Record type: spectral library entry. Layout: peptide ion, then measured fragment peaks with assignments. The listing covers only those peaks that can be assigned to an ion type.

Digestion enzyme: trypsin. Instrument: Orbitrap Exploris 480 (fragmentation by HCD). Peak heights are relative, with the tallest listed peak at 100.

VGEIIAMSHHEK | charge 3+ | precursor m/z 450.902
110.072(30) = Imm-H
129.103(59) = a2
147.114(21) = y1
157.097(30) = b2
207.115(15) = y3 2+
286.141(16) = b3
300.157(43) = internal-GEI
413.219(22) = y3
420.198(24) = y7 2+
476.738(39) = y8 2+
533.282(25) = y9 2+
626.315(46) = y11 2+
637.312(33) = y5
768.352(48) = y6
839.389(100) = y7
952.482(49) = y8
Certainty: firm, 99%

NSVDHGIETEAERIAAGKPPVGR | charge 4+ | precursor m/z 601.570
110.072(9) = Imm-H
143.119(14) = internal-GI-CO
171.113(9) = internal-GI
175.120(14) = y1
186.125(15) = internal-GK
202.084(9) = b2
214.636(7) = y4 2+
254.151(9) = internal-PVG
263.162(100) = y5 2+
428.264(60) = y4
525.317(77) = y5
597.073(7) = p-H2O 4+
597.309(15) = p-NH3 4+
597.564(21) = p-NH3 4+ iso1
659.338(13) = b19 3+
663.366(18) = y19 3+
701.710(11) = y20 3+
702.043(17) = y20 3+ iso1
734.730(8) = y21 3+
776.440(9) = y15 2+
811.890(11) = b15 2+
847.415(20) = b16 2+
867.406(11) = b17-NH3 2+
875.931(20) = b17 2+
926.017(8) = y18 2+
926.522(12) = y18 2+ iso1
930.976(8) = b18-H2O 2+
931.459(14) = b18-NH3 2+
939.975(50) = b18 2+
Certainty: firm, 99%

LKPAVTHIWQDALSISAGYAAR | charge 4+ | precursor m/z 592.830
136.077(15) = Imm-Y
159.093(10) = Imm-W
175.121(20) = y1
242.184(29) = b2
317.196(14) = y3
480.262(15) = y4
531.291(40) = y11-H2O 2+
537.281(88) = y5
608.316(50) = y6
645.358(21) = b11 2+
680.874(44) = b12 2+
695.351(100) = y7
737.417(21) = b13 2+
771.934(16) = b14-H2O 2+
780.944(16) = b14 2+
808.443(12) = y8
895.473(13) = y9
Certainty: firm, 99%

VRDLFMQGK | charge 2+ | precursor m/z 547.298
101.071(23) = Imm-Q
104.053(25) = Imm-M
120.082(25) = Imm-F
129.103(100) = y1-H2O
130.087(30) = y1-NH3
147.114(37) = y1
186.126(14) = y2-H2O
204.135(52) = y2
314.182(19) = y3-H2O
315.169(26) = y3-NH3
332.194(17) = y3
463.238(21) = y4
484.292(22) = b4
538.293(14) = p-H2O 2+
538.785(48) = p-NH3 2+
603.363(15) = a5
631.358(56) = b5
734.404(39) = a6
762.402(74) = b6
862.470(20) = a7
890.458(65) = b7
919.480(15) = a8
947.481(24) = b8
Certainty: firm, 99%

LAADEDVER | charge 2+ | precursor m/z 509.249
102.056(8) = Imm-E
112.087(5) = Imm-R-NH3
157.134(48) = a2
175.120(17) = y1
185.129(35) = b2
187.073(6) = internal-AD
187.109(54) = internal-DV-CO
215.104(11) = internal-DV
287.137(4) = y2-NH3
304.163(6) = y2
403.233(12) = y3
500.243(4) = b5
518.262(12) = y4
647.300(29) = y5
762.334(33) = y6
833.368(100) = y7
887.385(5) = y8-NH3
904.408(55) = y8
Certainty: firm, 99%

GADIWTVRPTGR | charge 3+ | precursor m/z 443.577
101.072(37) = a2
112.088(2) = Imm-R-NH3
129.067(25) = b2
130.068(1) = b2 iso1
159.077(2) = internal-TG
159.092(11) = Imm-W
175.121(5) = y1
187.072(2) = internal-AD
201.125(18) = internal-TV
229.120(2) = internal-DI
244.094(17) = b3
329.185(4) = a4
343.212(4) = y6 2+
357.180(2) = b4
393.735(29) = y7 2+
430.245(11) = y4
437.574(5) = p-H2O 3+
477.769(5) = y8-H2O 2+
486.775(100) = y8 2+
543.318(40) = y9 2+
569.322(4) = y5-NH3
591.830(5) = y10-H2O 2+
592.328(5) = y10-H2O 2+ iso1
600.831(95) = y10 2+
668.388(4) = y6-NH3
769.442(8) = y7-NH3
955.514(3) = y8-NH3
Certainty: firm, 99%